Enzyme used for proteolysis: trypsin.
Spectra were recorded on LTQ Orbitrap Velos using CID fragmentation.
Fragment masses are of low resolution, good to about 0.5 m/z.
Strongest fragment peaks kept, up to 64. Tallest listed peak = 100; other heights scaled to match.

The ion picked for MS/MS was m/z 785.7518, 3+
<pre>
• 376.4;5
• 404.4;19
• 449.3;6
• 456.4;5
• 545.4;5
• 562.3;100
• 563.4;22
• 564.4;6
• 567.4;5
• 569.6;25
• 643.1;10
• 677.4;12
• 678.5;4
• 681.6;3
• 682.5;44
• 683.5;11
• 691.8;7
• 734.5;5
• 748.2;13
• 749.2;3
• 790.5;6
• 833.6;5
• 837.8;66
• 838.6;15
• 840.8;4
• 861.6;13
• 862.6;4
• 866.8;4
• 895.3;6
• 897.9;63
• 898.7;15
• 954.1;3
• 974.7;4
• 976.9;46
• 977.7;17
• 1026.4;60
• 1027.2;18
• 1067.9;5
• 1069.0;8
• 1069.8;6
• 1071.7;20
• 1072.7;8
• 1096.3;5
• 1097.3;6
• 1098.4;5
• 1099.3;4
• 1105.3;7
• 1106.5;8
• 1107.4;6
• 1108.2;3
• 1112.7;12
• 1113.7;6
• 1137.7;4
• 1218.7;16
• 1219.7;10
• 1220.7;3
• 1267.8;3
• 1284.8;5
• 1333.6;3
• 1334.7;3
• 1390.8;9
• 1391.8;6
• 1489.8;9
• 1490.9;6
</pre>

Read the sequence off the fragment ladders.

The 3+ precursor ion, m/z 785.7518, has neutral mass 2354.234 Da.

The y ladder begins at 19.018 (water plus a proton) and is read from the C-terminus:
y? 449.3: +430.3 = a gap of unknown composition
y? 562.3: +113.0 = L/I
y? 677.4: +115.1 = D
y? 790.5: +113.1 = L/I
y? 861.6: +71.1 = A
y? 974.7: +113.1 = L/I
y? 1071.7: +97.0 = P
y? 1218.7: +147.0 = F
y? 1333.6: +114.9 = D
y? 1489.8: +156.2 = R
From the last y ion to the whole peptide (MH+): 865.4 = maybe E + K(+304.21), after taking off the terminal +304.21; order not shown

The b ions, taken from the N-terminus, build up from a proton (1.007):
b1 404.4: +403.4 = V with the terminal +304.21
b2 567.4: +163.0 = Y
b3 682.5: +115.1 = D
b? 1137.7: +455.2 = a gap of unknown composition
b? 1284.8: +147.1 = F

Between the cleavages of b 682.5 and y 1489.8, by the precursor mass: 183.9 = maybe A + L/I, or P + S; order not shown

These steps get as far as [+304.2054]-VYD{183.9}RDFPLALDL{430.3}, leaving the gaps open. Each L may be isoleucine.

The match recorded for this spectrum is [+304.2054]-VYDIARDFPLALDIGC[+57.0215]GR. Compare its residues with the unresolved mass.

IA accounts for the 183.9 gap (calc. 184.121).
GC[+57.0215]GR accounts for the 430.3 gap (calc. 430.175).
Calculated mass 2354.236 Da; observed 2354.234 Da.

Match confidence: firm
Fragment ions: [(376.4, "a1"), (404.4, "b1"), (449.3, "y4"), (545.4, "y5-NH3"), (562.3, "y5"), (563.4, "y5 iso1"), (567.4, "b2"), (569.6, "b7²⁺"), (643.1, "b8²⁺"), (677.4, "y6"), (678.5, "y6 iso1"), (682.5, "b3"), (683.5, "b3 iso1"), (748.2, "b10²⁺"), (790.5, "y7"), (837.8, "y15²⁺"), (861.6, "y8"), (862.6, "y8 iso1"), (895.3, "y16²⁺"), (897.9, "b13²⁺"), (954.1, "b14²⁺"), (974.7, "y9"), (976.9, "y17²⁺"), (1071.7, "y10"), (1072.7, "y10 iso1"), (1137.7, "b7"), (1218.7, "y11"), (1219.7, "y11 iso1"), (1267.8, "b8-NH3"), (1284.8, "b8"), (1333.6, "y12"), (1334.7, "y12 iso1"), (1489.8, "y13"), (1490.9, "y13 iso1")]